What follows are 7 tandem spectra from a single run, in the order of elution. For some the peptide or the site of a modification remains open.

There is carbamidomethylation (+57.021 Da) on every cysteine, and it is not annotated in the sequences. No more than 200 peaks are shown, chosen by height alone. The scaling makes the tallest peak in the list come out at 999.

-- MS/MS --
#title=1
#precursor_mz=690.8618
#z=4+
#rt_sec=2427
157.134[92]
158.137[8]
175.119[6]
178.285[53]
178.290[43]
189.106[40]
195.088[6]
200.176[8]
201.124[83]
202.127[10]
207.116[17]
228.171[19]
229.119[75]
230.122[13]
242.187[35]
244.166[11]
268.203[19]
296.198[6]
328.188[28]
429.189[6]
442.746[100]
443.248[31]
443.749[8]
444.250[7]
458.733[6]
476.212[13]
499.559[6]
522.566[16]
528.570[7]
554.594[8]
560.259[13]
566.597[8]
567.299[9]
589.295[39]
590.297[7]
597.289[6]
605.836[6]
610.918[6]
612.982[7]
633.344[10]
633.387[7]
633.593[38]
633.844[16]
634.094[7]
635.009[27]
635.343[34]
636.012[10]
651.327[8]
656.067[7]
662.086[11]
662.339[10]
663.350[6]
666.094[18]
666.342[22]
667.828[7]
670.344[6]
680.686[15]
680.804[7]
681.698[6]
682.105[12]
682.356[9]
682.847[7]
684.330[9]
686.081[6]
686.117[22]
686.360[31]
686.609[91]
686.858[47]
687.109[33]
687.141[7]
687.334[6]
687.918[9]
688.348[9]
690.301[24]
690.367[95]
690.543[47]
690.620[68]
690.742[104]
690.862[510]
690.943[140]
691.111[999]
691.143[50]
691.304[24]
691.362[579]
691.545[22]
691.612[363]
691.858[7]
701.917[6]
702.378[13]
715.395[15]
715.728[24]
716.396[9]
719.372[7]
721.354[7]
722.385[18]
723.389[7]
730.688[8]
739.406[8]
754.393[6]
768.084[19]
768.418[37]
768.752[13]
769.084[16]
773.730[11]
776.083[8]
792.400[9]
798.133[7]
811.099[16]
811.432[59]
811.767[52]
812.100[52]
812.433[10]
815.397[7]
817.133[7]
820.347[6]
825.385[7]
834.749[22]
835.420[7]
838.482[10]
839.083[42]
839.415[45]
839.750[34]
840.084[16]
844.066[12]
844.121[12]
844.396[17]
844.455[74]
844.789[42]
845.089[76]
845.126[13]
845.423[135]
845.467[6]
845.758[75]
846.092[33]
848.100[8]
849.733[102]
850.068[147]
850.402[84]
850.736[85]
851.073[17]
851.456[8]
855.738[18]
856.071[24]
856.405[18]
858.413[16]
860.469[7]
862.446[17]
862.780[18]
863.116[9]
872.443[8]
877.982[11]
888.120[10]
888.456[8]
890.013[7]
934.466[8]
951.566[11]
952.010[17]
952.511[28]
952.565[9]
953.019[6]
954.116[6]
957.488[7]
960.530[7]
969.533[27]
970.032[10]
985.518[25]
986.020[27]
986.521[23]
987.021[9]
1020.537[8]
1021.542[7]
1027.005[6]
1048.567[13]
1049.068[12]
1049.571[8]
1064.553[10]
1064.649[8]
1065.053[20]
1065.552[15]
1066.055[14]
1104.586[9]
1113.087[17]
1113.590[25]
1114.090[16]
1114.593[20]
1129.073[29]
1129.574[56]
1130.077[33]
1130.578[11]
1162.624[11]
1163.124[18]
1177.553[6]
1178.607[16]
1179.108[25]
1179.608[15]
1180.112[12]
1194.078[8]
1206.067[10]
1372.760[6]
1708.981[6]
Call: VKTNYDHPSAMDHSLLLEHLQALK
ID confidence: 90%
Elemental formula: C122H194N34O37S | Mass error: +4.2 ppm | Explained intensity: 48% | Protein: Uridine kinase (udk, P0A8F6)
Fragment matches: 200.176 is a2; 228.171 is b2; 242.187 is y2-H2O; 499.559 is b13+++; 528.570 is b14+++; 589.295 is b5-NH3; 590.297 is b5-NH3 iso1; 635.009 is y17+++; 635.343 is y17+++ iso1; 666.094 is y23++++; 666.342 is y23++++ iso1; 686.360 is prec-H2O++++; 686.609 is prec-NH3++++; 686.858 is prec-NH3++++ iso1; 687.109 is prec-NH3++++ iso2; 690.862 is prec++++; 691.111 is prec++++ iso1; 691.362 is prec++++ iso2; 691.612 is prec++++ iso3; 721.354 is b6; 838.482 is y7; 845.089 is y22+++; 845.423 is y22+++ iso1; 845.758 is y22+++ iso2; 846.092 is y22+++ iso3; 851.456 is y15-NH3++; 858.413 is b7; 951.566 is y8; 952.010 is y17++; 952.511 is y17++ iso1; 952.565 is y8 iso1; 953.019 is y17++ iso2; 1020.537 is y18++; 1064.649 is y9

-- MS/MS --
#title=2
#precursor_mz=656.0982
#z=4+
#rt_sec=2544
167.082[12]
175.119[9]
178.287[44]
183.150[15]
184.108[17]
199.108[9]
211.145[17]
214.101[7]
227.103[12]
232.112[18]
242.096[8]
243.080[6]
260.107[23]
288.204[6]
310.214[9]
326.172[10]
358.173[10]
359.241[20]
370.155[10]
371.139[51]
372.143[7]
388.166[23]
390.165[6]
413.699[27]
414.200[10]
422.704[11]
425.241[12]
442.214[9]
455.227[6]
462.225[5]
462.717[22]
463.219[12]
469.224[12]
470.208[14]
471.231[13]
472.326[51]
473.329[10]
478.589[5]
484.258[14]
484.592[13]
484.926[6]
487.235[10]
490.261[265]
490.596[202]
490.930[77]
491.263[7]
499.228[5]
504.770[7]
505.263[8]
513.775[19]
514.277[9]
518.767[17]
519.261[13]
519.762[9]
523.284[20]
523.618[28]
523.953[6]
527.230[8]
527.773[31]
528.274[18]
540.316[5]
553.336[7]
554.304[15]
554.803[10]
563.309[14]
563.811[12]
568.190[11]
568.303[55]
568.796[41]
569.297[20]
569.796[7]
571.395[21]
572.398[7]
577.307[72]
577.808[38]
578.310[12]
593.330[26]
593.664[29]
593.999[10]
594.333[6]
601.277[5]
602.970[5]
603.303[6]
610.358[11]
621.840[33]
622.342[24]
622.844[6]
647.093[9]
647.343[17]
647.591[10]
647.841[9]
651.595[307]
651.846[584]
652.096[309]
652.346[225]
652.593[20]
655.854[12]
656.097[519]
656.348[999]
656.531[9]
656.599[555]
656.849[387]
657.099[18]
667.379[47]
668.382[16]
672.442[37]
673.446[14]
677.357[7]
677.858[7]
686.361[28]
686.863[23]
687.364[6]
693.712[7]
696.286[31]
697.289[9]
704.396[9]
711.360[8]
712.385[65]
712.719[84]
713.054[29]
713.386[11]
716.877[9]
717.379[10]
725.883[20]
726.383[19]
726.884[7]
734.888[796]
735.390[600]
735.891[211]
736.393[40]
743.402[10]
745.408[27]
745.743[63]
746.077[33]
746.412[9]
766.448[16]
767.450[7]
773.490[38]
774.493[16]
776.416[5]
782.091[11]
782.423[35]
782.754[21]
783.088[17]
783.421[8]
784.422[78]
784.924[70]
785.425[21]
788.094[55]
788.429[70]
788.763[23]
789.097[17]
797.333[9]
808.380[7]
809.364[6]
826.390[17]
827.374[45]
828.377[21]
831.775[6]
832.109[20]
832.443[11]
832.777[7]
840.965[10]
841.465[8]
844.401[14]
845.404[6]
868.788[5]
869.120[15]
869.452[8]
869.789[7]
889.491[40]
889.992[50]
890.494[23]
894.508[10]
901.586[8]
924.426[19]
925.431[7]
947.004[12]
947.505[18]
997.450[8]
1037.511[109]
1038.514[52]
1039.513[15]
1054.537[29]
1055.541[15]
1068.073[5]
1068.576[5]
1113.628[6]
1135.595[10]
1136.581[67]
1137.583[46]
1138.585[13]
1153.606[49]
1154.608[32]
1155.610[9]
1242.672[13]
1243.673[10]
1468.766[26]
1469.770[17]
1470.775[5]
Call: [-17.0265]-QMQVGGKDPLVPEENDKTTVIALR
ID confidence: 99%
Elemental formula: C113H189N31O38S | Mass error: +4.1 ppm | Explained intensity: 74% | Protein: DNA-directed RNA polymerase subunit omega (rpoZ, P0A802)
Fragment matches: 175.119 is y1; 183.150 is internal PL-CO; 199.108 is internal PE-CO; 211.145 is internal PL; 227.103 is internal PE; 232.112 is internal MQ-CO; 243.080 is b2; 260.107 is internal MQ; 288.204 is y2; 310.214 is internal PLV; 326.172 is internal DPL; 358.173 is internal NDK; 359.241 is y3; 371.139 is b3; 372.143 is b3 iso1; 425.241 is internal DPLV; 442.214 is a4; 462.717 is b9++; 463.219 is b9++ iso1; 470.208 is b4; 472.326 is y4; 473.329 is y4 iso1; 519.261 is b10++; 519.762 is b10++ iso1; 527.230 is b5; 568.796 is b11++; 569.297 is b11++ iso1; 569.796 is b11++ iso2; 571.395 is y5; 572.398 is y5 iso1; 621.840 is y11-NH3++; 622.342 is y11-NH3++ iso1; 622.844 is y11-NH3++ iso2; 651.595 is prec-H2O++++; 651.846 is prec-NH3++++; 652.096 is prec-NH3++++ iso1; 652.346 is prec-NH3++++ iso2; 652.593 is prec-NH3++++ iso3; 656.097 is prec++++; 656.348 is prec++++ iso1; 656.599 is prec++++ iso2; 656.849 is prec++++ iso3; 672.442 is y6; 673.446 is y6 iso1; 686.361 is y12-NH3++; 686.863 is y12-NH3++ iso1; 687.364 is y12-NH3++ iso2; 734.888 is y13-NH3++; 735.390 is y13-NH3++ iso1; 735.891 is y13-NH3++ iso2; 736.393 is y13-NH3++ iso3; 743.402 is y13++; 773.490 is y7; 774.493 is y7 iso1; 784.422 is y14-NH3++; 784.924 is y14-NH3++ iso1; 785.425 is y14-NH3++ iso2; 809.364 is b8-H2O; 827.374 is b8; 828.377 is b8 iso1; 840.965 is y15-NH3++; 841.465 is y15-NH3++ iso1; 889.491 is y16-NH3++; 889.992 is y16-NH3++ iso1; 890.494 is y16-NH3++ iso2; 901.586 is y8; 924.426 is b9; 925.431 is b9 iso1; 947.004 is y17-NH3++; 947.505 is y17-NH3++ iso1; 1037.511 is b10; 1038.514 is b10 iso1; 1039.513 is b10 iso2; 1068.073 is y20-NH3++; 1068.576 is y20-NH3++ iso1; 1113.628 is y10-NH3; 1136.581 is b11; 1137.583 is b11 iso1; 1138.585 is b11 iso2; 1242.672 is y11-NH3; 1243.673 is y11-NH3 iso1; 1468.766 is y13-NH3; 1469.770 is y13-NH3 iso1; 1470.775 is y13-NH3 iso2

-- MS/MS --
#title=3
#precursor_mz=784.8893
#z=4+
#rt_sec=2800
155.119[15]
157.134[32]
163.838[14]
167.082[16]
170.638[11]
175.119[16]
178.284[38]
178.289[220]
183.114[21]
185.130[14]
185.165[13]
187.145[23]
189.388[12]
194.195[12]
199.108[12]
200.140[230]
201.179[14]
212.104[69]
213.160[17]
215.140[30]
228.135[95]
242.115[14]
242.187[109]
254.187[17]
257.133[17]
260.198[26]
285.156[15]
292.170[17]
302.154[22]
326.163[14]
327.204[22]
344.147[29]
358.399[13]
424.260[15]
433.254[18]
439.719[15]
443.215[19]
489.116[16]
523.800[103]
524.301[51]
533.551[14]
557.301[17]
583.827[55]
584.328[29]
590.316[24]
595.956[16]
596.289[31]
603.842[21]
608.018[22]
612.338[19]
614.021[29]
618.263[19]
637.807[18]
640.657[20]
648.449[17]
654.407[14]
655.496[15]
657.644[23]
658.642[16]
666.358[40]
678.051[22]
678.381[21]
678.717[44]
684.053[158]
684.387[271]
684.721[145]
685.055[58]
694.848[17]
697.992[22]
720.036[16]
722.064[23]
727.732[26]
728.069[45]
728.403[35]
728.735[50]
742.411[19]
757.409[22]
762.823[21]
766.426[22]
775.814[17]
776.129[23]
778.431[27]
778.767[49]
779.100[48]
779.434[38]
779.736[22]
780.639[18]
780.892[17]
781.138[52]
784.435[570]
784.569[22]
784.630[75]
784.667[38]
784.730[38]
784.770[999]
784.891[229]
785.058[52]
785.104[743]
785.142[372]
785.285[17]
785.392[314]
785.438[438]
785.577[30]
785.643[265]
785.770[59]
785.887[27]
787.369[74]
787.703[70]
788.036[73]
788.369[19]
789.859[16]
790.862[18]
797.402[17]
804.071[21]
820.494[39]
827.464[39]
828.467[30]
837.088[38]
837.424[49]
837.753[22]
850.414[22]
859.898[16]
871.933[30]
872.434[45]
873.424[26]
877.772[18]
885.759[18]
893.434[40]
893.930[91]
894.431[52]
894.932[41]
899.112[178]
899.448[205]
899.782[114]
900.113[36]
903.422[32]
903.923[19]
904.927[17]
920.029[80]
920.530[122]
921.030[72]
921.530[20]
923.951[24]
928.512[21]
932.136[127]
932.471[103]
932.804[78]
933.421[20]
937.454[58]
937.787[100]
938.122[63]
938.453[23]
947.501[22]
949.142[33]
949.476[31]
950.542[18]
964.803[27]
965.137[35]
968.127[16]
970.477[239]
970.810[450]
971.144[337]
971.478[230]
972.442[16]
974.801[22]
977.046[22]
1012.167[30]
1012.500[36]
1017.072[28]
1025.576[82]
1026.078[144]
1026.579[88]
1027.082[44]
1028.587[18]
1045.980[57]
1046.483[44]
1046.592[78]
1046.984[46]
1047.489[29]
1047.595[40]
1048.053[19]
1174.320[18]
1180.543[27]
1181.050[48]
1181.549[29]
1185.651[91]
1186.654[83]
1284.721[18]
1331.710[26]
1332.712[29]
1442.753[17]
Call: TKM[+15.9949]YKNIVDGNHQMEPGMPESFNVLLK
ID confidence: 30%
Alternative assignments: TKMYKNIVDGNHQM[+15.9949]EPGMPESFNVLLK (30%)
Fragment matches (top candidate): 187.145 is y3++; 242.187 is y2-H2O; 260.198 is y2; 326.163 is b5-NH3++; 523.800 is y9++; 524.301 is y9++ iso1; 666.358 is y12++; 780.639 is prec-NH3++++; 780.892 is prec-NH3++++ iso1; 781.138 is prec-NH3++++ iso2; 784.891 is prec++++; 785.142 is prec++++ iso1; 785.392 is prec++++ iso2; 785.643 is prec++++ iso3; 820.494 is y7; 903.422 is b15++; 903.923 is b15++ iso1; 1028.587 is y9-H2O; 1045.980 is b18++; 1046.483 is b18++ iso1; 1046.592 is y9; 1046.984 is b18++ iso2; 1047.489 is b18++ iso3; 1047.595 is y9 iso1; 1331.710 is y12; 1332.712 is y12 iso1

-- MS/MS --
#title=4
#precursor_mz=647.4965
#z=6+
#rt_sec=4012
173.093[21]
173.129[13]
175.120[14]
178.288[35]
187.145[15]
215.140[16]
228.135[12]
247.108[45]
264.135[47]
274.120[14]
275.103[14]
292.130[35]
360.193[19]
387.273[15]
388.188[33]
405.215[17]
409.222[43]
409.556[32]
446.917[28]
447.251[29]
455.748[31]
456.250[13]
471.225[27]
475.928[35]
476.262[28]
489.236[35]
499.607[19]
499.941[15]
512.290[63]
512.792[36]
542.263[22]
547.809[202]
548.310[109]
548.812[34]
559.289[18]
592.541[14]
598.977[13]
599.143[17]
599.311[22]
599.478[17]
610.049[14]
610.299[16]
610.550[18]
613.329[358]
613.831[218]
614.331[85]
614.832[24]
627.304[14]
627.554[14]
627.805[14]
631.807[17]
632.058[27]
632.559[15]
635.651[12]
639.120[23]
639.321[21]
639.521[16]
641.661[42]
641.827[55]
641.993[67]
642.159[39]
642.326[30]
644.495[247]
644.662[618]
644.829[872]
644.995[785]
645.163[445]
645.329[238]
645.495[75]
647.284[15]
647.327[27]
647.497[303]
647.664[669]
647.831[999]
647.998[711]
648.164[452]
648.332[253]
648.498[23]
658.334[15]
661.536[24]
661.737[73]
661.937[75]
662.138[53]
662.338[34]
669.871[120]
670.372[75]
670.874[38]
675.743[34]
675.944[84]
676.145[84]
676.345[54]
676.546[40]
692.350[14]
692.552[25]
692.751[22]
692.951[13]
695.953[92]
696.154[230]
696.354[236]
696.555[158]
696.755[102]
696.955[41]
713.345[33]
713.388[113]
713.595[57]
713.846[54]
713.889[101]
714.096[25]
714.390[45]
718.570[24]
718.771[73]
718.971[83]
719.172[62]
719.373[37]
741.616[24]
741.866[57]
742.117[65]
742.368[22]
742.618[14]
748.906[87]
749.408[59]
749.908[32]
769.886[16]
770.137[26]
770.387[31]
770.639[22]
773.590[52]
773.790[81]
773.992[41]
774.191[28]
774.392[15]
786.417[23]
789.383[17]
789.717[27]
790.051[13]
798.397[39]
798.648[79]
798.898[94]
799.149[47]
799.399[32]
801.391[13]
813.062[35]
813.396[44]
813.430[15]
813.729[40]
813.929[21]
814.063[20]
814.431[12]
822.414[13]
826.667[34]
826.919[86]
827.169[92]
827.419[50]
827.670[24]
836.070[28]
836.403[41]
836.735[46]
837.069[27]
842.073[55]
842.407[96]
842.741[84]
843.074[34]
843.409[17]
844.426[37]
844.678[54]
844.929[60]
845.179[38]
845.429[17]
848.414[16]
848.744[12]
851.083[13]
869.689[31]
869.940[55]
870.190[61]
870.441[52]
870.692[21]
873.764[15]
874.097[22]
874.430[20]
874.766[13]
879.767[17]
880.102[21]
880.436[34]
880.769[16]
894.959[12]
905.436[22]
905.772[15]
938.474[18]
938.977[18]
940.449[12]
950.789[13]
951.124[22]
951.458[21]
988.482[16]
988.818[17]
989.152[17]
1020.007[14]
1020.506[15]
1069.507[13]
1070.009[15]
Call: QYITALNIIHYMHDKYSYEASLMALHDRDVIR
ID confidence: 90%
Elemental formula: C174H267N47O50S2 | Mass error: +3.0 ppm | Explained intensity: 58% | Protein: Formate acetyltransferase 1 (pflB, P09373)
Fragment matches: 175.120 is y1; 264.135 is a2; 274.120 is b2-H2O; 275.103 is b2-NH3; 292.130 is b2; 387.273 is y3; 388.188 is b3-NH3; 405.215 is b3; 409.222 is y10+++; 409.556 is y10+++ iso1; 446.917 is y11+++; 447.251 is y11+++ iso1; 455.748 is y7++; 456.250 is y7++ iso1; 475.928 is y12+++; 476.262 is y12+++ iso1; 489.236 is b4-NH3; 499.607 is y13+++; 499.941 is y13+++ iso1; 512.290 is y8++; 512.792 is y8++ iso1; 542.263 is internal KYSY; 547.809 is y9++; 548.310 is y9++ iso1; 548.812 is y9++ iso2; 559.289 is b5-H2O; 598.977 is y30^6; 599.143 is y30^6 iso1; 599.311 is y30^6 iso2; 599.478 is y30^6 iso3; 613.329 is y10++; 613.831 is y10++ iso1; 614.331 is y10++ iso2; 614.832 is y10++ iso3; 644.495 is prec-H2O^6; 644.662 is prec-NH3^6; 644.829 is prec-NH3^6 iso1; 644.995 is prec-NH3^6 iso2; 645.163 is prec-NH3^6 iso3; 647.497 is prec^6; 647.664 is prec^6 iso1; 647.831 is prec^6 iso2; 647.998 is prec^6 iso3; 669.871 is y11++; 670.372 is y11++ iso1; 670.874 is y11++ iso2; 713.388 is y12++; 713.889 is y12++ iso1; 714.390 is y12++ iso2; 748.906 is y13++; 749.408 is y13++ iso1; 749.908 is y13++ iso2; 786.417 is b7-H2O; 813.430 is y14++; 813.929 is y14++ iso1; 814.431 is y14++ iso2; 848.414 is b14-H2O++; 894.959 is y15++; 938.474 is y16++; 938.977 is y16++ iso1; 950.789 is y23+++; 951.124 is y23+++ iso1; 951.458 is y23+++ iso2; 988.482 is y24+++; 988.818 is y24+++ iso1; 989.152 is y24+++ iso2; 1020.007 is y17++; 1020.506 is y17++ iso1

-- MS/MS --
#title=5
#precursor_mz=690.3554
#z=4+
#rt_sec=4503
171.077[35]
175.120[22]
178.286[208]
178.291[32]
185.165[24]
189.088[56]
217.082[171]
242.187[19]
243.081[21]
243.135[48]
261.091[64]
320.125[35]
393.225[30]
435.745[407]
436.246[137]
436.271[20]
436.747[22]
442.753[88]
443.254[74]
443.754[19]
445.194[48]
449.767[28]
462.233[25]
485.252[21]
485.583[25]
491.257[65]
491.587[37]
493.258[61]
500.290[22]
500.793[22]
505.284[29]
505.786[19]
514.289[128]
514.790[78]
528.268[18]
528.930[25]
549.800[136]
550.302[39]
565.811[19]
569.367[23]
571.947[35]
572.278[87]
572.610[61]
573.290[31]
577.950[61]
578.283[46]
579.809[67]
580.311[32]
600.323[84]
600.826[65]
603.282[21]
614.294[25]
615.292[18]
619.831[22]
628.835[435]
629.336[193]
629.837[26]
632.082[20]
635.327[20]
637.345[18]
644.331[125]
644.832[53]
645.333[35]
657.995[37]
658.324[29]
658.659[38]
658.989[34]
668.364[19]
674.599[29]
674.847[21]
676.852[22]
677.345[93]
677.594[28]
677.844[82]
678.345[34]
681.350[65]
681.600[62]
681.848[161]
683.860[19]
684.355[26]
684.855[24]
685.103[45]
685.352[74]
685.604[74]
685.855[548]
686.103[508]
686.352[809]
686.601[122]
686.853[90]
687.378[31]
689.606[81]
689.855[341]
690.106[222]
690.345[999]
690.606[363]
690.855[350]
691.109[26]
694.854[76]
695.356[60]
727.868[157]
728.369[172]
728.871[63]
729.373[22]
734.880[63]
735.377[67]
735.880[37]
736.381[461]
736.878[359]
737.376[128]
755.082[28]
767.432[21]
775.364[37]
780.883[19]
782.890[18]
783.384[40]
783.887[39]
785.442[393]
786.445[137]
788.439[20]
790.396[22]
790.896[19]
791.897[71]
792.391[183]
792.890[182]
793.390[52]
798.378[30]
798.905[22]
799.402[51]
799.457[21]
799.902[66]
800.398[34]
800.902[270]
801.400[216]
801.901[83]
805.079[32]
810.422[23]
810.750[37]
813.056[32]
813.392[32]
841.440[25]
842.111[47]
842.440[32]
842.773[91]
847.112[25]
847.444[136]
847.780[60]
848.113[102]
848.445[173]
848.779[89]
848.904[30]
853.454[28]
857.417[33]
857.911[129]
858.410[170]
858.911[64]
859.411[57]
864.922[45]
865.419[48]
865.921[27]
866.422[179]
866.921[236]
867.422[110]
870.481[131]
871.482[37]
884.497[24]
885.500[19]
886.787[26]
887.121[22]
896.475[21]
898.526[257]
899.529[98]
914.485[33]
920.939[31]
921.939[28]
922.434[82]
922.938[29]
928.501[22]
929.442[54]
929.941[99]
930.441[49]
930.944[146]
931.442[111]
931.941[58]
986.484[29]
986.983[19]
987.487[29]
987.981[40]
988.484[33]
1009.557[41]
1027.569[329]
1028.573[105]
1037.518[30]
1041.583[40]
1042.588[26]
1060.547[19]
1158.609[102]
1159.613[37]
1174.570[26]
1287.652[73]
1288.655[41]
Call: TDLDKLVIEMETNGTIDPEEAIRR
ID confidence: 99%
Elemental formula: C116H196N32O43S | Mass error: +2.5 ppm | Explained intensity: 65% | Protein: DNA-directed RNA polymerase subunit alpha (rpoA, P0A7Z6)
Fragment matches: 175.120 is y1; 189.088 is a2; 217.082 is b2; 242.187 is internal KL; 243.081 is internal EM-H2O; 243.135 is internal IE; 261.091 is internal EM; 393.225 is b7++; 435.745 is y7++; 436.246 is y7++ iso1; 436.747 is y7++ iso2; 445.194 is b4; 449.767 is b8++; 491.257 is y13+++; 491.587 is y13+++ iso1; 493.258 is y8++; 505.284 is b9-H2O++; 505.786 is b9-H2O++ iso1; 514.289 is b9++; 514.790 is b9++ iso1; 549.800 is y9++; 550.302 is y9++ iso1; 573.290 is b5; 577.950 is y15+++; 578.283 is y15+++ iso1; 579.809 is b10++; 580.311 is b10++ iso1; 600.323 is y10++; 600.826 is y10++ iso1; 619.831 is y11-H2O++; 628.835 is y11++; 629.336 is y11++ iso1; 629.837 is y11++ iso2; 635.327 is b11-H2O++; 644.331 is b11++; 644.832 is b11++ iso1; 645.333 is b11++ iso2; 658.659 is y17+++; 658.989 is y17+++ iso1; 668.364 is b6-H2O; 676.852 is y12-H2O++; 677.345 is y12-NH3++; 677.844 is y12-NH3++ iso1; 678.345 is y12-NH3++ iso2; 685.855 is y12++; 686.103 is prec-NH3++++; 686.352 is prec-NH3++++ iso1; 686.601 is prec-NH3++++ iso2; 686.853 is prec-NH3++++ iso3; 694.854 is b12++; 695.356 is b12++ iso1; 727.868 is y13-NH3++; 728.369 is y13-NH3++ iso1; 728.871 is y13-NH3++ iso2; 729.373 is y13-NH3++ iso3; 736.381 is y13++; 736.878 is y13++ iso1; 737.376 is y13++ iso2; 767.432 is b7-H2O; 785.442 is b7; 786.445 is b7 iso1; 791.897 is y14-H2O++; 792.391 is y14-NH3++; 792.890 is y14-NH3++ iso1; 793.390 is y14-NH3++ iso2; 800.902 is y14++; 801.400 is y14++ iso1; 801.901 is y14++ iso2; 810.422 is y21+++; 810.750 is y21+++ iso1; 848.113 is y22+++; 848.445 is y22+++ iso1; 848.779 is y22+++ iso2; 853.454 is y7-NH3; 857.417 is y15-H2O++; 857.911 is y15-NH3++; 858.410 is y15-NH3++ iso1; 858.911 is y15-NH3++ iso2; 859.411 is y15-NH3++ iso3; 866.422 is y15++; 866.921 is y15++ iso1; 867.422 is y15++ iso2; 870.481 is y7; 871.482 is y7 iso1; 898.526 is b8; 899.529 is b8 iso1; 922.434 is y16-NH3++; 922.938 is y16-NH3++ iso1; 930.944 is y16++; 931.442 is y16++ iso1; 931.941 is y16++ iso2; 1009.557 is b9-H2O; 1027.569 is b9; 1028.573 is b9 iso1; 1158.609 is b10; 1159.613 is b10 iso1; 1287.652 is b11; 1288.655 is b11 iso1

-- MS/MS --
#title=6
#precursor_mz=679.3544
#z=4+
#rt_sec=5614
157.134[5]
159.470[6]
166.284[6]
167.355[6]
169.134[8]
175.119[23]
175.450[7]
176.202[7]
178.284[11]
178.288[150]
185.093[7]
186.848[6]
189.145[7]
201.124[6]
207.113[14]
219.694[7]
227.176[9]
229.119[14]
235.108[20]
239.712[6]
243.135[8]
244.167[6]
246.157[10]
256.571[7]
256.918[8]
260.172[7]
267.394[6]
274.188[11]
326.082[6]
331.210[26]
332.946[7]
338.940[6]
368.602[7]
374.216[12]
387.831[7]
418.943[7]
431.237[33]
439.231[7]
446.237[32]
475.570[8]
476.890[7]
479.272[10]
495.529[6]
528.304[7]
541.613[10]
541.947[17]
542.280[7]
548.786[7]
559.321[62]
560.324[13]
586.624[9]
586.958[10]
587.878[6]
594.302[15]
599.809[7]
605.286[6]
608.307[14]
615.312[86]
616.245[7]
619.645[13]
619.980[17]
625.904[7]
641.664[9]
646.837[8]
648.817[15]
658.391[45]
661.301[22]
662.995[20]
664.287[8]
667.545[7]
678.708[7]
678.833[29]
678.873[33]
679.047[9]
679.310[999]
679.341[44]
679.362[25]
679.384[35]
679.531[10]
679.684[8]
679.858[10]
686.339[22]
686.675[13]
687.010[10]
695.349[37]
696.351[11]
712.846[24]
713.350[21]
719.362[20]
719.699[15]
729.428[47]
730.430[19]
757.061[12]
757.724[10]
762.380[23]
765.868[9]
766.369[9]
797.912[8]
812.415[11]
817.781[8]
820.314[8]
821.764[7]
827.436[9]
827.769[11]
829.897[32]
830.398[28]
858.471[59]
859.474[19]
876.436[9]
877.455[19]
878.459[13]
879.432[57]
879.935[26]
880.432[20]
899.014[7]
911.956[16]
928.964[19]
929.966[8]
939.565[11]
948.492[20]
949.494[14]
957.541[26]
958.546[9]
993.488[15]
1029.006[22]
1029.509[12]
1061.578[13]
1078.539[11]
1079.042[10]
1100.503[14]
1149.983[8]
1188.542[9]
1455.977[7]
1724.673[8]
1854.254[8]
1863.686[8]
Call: FSPGYMAMAHQLPVAGVVEAVIDGVR
ID confidence: 90%
Elemental formula: C122H192N32O34S2 | Mass error: +6.1 ppm | Explained intensity: 23% | Protein: Adenosine deaminase (add, Q8X661)
Fragment matches: 175.119 is y1; 207.113 is a2; 235.108 is b2; 274.188 is y2; 331.210 is y3; 446.237 is y4; 479.272 is y9++; 559.321 is y5; 560.324 is y5 iso1; 658.391 is y6; 729.428 is y7; 730.430 is y7 iso1; 765.868 is b14++; 766.369 is b14++ iso1; 827.436 is y24+++; 827.769 is y24+++ iso1; 829.897 is b16++; 830.398 is b16++ iso1; 858.471 is y8; 859.474 is y8 iso1; 879.432 is b17++; 879.935 is b17++ iso1; 880.432 is b17++ iso2; 928.964 is b18++; 957.541 is y9; 958.546 is y9 iso1; 993.488 is b19++; 1029.006 is b20++; 1029.509 is b20++ iso1; 1078.539 is b21++; 1079.042 is b21++ iso1

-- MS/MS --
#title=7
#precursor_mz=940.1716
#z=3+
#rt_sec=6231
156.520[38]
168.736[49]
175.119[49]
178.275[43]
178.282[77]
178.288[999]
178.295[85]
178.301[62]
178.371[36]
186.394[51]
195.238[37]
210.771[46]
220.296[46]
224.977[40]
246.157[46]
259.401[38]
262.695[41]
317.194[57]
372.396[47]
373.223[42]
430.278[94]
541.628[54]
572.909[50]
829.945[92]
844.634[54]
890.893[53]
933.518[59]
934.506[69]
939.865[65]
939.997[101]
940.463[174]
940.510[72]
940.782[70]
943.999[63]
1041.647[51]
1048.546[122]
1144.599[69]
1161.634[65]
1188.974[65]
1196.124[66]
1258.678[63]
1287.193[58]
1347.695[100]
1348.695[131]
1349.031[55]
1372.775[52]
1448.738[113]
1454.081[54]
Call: LKDM[+15.9949]ALEDVLIITGELDENLFLAAR
ID confidence: 90%
Elemental formula: C125H208N30O41S | Mass error: +3.4 ppm | Explained intensity: 25% | Protein: Large ribosomal subunit protein uL4 (rplD, P60725)
Fragment matches: 175.119 is y1; 246.157 is y2; 317.194 is y3; 430.278 is y4; 933.518 is y8; 934.506 is prec-NH3+++; 1048.546 is y9; 1144.599 is b10; 1161.634 is y10; 1287.193 is b23++; 1347.695 is y12; 1348.695 is y12 iso1; 1448.738 is y13

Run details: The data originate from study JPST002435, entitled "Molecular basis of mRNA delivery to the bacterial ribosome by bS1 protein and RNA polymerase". The analysed material came from Escherichia coli. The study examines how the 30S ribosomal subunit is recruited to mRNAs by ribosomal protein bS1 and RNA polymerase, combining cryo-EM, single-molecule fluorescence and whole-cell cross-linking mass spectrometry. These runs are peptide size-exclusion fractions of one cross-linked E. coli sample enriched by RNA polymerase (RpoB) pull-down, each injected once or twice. Protease used: trypsin. Spectra from Orbitrap Fusion Lumos, fragmentation method HCD.